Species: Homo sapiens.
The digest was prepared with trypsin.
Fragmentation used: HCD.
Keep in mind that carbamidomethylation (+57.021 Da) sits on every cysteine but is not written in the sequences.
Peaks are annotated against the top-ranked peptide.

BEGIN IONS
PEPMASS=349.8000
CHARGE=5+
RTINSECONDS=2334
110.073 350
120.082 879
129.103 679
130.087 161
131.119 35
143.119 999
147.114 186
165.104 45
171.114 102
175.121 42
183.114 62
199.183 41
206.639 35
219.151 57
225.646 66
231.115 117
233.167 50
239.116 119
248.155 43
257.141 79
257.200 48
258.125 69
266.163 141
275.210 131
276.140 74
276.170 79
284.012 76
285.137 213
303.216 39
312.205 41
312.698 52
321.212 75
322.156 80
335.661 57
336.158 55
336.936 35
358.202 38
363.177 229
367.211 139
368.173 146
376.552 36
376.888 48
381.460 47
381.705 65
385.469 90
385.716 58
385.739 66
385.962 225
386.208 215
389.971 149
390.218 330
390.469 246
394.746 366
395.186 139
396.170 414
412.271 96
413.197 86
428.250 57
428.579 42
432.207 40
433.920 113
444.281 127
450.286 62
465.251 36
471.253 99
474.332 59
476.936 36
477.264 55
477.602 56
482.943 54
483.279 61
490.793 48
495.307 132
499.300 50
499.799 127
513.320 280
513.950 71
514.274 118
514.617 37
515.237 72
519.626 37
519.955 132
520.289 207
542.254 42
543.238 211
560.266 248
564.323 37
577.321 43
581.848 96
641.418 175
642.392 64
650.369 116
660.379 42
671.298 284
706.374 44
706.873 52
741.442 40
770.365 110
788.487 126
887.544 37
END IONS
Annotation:
147.114,y1
275.210,y2
412.271,y3
206.639,y3++
513.320,y4
641.418,y5
321.212,y5++
788.487,y6
394.746,y6++
444.281,y7++
581.848,y9++
433.920,y10+++
482.943,y11+++
171.114,b2
129.103,y1-H2O
130.087,y1-NH3
257.200,y2-H2O
495.307,y4-H2O
248.155,y4-H2O++
312.205,y5-H2O++
312.698,y5-NH3++
385.739,y6-H2O++
499.799,y8-NH3++
143.119,a2
367.211,internal-KTH
413.197,internal-QFH
432.207,internal-FHF
560.266,internal-QFHF
110.073,Imm-H
120.082,Imm-F
483.279,y11+++ isotope
Possible sequences: {"GLQFHFQVFKTHKK": "99%"}
Calculated mass: 1743.9573 Da
Error: +3.6 ppm
Share of listed intensity explained: 48%
Source protein: Histone-lysine N-methyltransferase SETMAR (SETMAR, Q53H47)
Taxon: Homo sapiens
Order taken from the database: G1-L2, F6-Q7